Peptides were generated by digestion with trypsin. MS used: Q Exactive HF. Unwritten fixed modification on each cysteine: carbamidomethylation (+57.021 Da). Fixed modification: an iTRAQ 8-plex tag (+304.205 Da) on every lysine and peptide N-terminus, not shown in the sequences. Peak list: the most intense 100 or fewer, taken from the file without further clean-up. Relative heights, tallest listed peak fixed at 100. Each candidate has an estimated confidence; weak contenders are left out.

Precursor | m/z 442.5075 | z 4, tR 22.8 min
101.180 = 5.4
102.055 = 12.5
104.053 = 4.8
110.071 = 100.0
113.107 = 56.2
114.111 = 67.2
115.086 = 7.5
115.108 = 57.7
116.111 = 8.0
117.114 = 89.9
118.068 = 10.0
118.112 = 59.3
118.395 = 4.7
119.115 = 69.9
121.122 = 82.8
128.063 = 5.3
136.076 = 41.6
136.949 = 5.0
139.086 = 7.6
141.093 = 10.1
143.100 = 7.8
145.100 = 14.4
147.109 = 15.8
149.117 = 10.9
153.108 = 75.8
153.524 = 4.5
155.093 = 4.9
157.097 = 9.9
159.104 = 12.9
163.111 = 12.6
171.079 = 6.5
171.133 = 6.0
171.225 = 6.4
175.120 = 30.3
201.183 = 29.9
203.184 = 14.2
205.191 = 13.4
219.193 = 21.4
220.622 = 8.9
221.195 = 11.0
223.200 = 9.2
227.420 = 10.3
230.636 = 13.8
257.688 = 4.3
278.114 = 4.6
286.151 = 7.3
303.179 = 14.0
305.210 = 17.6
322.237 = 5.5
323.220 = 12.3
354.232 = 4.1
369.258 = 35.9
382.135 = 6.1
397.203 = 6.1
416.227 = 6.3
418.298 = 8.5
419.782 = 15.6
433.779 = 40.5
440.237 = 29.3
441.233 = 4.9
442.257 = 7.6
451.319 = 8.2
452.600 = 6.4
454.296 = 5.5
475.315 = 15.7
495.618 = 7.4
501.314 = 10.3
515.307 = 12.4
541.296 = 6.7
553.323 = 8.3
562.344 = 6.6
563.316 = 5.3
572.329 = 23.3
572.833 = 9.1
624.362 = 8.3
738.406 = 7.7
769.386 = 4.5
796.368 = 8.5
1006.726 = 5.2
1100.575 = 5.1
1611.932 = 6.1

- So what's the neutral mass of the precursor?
  First m/z − 1.00728, then × 4: 1766.001 Da.

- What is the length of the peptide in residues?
  9 residues long.

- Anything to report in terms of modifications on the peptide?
  Negative.

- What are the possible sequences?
  KEYNALHQR
Confidence: 0.99

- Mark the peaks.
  {"110.071": "immonium H", "117.114": "tag reporter", "121.122": "tag reporter", "119.115": "tag reporter", "114.111": "tag reporter", "118.112": "tag reporter", "115.108": "tag reporter", "113.107": "tag reporter", "136.076": "immonium Y", "433.779": "b2^2", "369.258": "b1^2", "175.120": "y1", "440.237": "y3", "572.329": "b4^2", "303.179": "y2", "102.055": "immonium E", "515.307": "b3^2", "572.833": "b4^2 iso1", "220.622": "y3^2", "553.323": "y4", "624.362": "y5", "116.111": "tag reporter", "738.406": "y6", "286.151": "y2-NH3"}